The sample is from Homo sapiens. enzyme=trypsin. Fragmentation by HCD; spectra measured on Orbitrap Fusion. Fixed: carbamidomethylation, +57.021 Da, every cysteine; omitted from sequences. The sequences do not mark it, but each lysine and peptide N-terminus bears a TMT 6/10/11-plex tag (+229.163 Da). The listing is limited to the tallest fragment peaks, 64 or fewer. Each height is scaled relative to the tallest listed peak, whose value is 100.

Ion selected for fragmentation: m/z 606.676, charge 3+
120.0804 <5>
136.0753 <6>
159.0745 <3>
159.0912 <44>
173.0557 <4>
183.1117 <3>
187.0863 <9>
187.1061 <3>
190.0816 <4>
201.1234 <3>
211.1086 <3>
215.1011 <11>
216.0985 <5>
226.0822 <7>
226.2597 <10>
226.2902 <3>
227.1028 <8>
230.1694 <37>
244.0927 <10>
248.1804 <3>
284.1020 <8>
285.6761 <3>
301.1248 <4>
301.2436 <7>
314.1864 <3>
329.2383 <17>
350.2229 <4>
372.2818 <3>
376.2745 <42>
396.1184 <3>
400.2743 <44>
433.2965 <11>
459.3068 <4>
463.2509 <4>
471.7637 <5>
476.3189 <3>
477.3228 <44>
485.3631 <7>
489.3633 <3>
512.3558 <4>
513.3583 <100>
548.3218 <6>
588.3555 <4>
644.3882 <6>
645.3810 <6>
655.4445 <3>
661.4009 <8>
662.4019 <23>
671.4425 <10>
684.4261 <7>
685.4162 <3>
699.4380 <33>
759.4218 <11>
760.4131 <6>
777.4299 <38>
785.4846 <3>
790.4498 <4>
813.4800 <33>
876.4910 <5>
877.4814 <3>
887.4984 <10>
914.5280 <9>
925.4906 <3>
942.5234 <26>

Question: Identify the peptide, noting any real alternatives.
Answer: {"VALWNEVDGQTK": 0.99}

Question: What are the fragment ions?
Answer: 376.2745 [y1 +K], 477.3228 [y2 +T], 662.4019 [y4 +GQ], 777.4299 [y5 +D], 876.4910 [y6 +V], 329.2383 [b1 +V], 400.2743 [b2 +A], 513.3583 [b3 +L], 699.4380 [b4 +W], 813.4800 [b5 +N], 942.5234 [b6 +E], 459.3068 [y2-H2O], 588.3555 [y3-NH3], 644.3882 [y4-H2O], 645.3810 [y4-NH3], 759.4218 [y5-H2O], 925.4906 [b6-NH3], 301.2436 [a1], 372.2818 [a2], 485.3631 [a3], 671.4425 [a4], 785.4846 [a5], 914.5280 [a6], 173.0557 [internal DG], 187.1061 [internal VD-CO], 215.1011 [internal VD], 216.0985 [internal NE-CO], 226.0822 [internal NE-H2O], 244.0927 [internal NE], 159.0912 [Imm-W], 230.1694 [tag ion]

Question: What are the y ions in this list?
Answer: y1, y2, y4, y5 and y6.

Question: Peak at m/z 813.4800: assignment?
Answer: m/z: 813.4800 | Ion: b5 | Description: the first 5 residues (VALWN), charge 1+

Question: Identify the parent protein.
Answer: WD repeat-containing protein 44 (WDR44, Q5JSH3), residues 682 to 693.